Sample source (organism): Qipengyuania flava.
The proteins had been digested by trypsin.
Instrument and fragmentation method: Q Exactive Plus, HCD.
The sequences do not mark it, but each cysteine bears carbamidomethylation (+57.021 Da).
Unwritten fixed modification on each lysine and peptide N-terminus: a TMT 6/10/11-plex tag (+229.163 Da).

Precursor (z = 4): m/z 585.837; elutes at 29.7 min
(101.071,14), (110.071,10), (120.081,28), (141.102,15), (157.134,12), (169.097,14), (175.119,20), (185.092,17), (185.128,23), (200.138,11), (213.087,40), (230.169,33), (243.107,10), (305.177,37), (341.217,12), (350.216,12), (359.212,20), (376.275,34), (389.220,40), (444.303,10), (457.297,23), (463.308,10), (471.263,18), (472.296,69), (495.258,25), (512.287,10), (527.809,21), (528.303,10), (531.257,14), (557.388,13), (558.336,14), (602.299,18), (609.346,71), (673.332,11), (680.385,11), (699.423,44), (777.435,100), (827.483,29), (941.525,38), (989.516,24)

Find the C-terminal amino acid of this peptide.
Arginine, written R.

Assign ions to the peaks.
immonium Q (101.071), immonium H (110.071), PA-CO internal (141.102), LA-CO internal (157.134), PA internal (169.097), y1 (175.119), PD-CO internal (185.092), LA internal (185.128), PD internal (213.087), tag ion (230.169), QN internal (243.107), y5++ (305.177), NLL internal (341.217), y7++ (389.220), b3 (457.297), y9++ (495.258), y5 (609.346), y6 (680.385), b5 (699.423), y7 (777.435), b6 (827.483), b7 (941.525), y9 (989.516)

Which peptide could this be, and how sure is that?
VGAELQNLLALPDPAPTVHR 99%

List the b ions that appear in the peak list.
b3, b5, b6 and b7.